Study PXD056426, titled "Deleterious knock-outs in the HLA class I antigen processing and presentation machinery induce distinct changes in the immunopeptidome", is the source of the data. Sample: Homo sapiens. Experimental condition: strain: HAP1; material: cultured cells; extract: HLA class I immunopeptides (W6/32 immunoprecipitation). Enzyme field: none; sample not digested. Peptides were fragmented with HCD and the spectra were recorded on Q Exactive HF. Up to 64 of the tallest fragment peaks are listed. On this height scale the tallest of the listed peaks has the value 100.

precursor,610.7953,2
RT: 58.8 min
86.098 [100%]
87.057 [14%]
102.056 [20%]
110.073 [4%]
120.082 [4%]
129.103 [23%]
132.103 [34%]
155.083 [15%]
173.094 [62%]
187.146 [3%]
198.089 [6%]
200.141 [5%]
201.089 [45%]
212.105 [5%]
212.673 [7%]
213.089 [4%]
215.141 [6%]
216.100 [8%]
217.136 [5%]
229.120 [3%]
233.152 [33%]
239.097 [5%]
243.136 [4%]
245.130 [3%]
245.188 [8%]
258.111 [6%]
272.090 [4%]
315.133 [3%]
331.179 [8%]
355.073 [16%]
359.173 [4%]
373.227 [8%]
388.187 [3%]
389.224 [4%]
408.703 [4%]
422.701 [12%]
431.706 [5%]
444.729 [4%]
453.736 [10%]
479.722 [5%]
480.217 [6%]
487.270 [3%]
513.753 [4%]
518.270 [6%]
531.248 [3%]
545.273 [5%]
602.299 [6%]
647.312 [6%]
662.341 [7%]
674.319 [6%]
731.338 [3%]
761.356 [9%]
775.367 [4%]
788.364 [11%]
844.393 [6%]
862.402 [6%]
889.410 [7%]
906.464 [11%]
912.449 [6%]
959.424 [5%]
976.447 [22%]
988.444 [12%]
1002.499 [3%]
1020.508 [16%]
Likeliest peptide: AEGGPFKDGETL
Certainty: good
Also possible: none in contention
Elemental formula: C53H81N13O20 | Explained intensity: 61% | Source protein: Chromodomain-helicase-DNA-binding protein 7 (CHD7, Q9P2D1) | Protein positions: 2942-2953 | Species: Homo sapiens | Precursor neutral mass: 1219.576 Da | Order not fixed by the main ion series: A1-E2, P5-F6, K7-E10
Fragment matches: L/I immonium at 86.098, a2 at 173.094, b2 at 201.089, y1 at 132.103, y2 at 233.152, E immonium at 102.056, y10 at 1020.508, internal GP at 155.083, b10 at 988.444, y8 at 906.464, y8^2 at 453.736, internal PFK at 373.227, y6 at 662.341, b3 at 258.111, y2-H2O at 215.141, internal PFKDGE at 674.319, internal PF-CO at 217.136, internal PFKDG at 545.273, internal GGP at 212.105, F immonium at 120.082, y8-H2O^2 at 444.729, internal GGPF at 359.173, y10-H2O at 1002.499, internal PF at 245.130, b4 at 315.133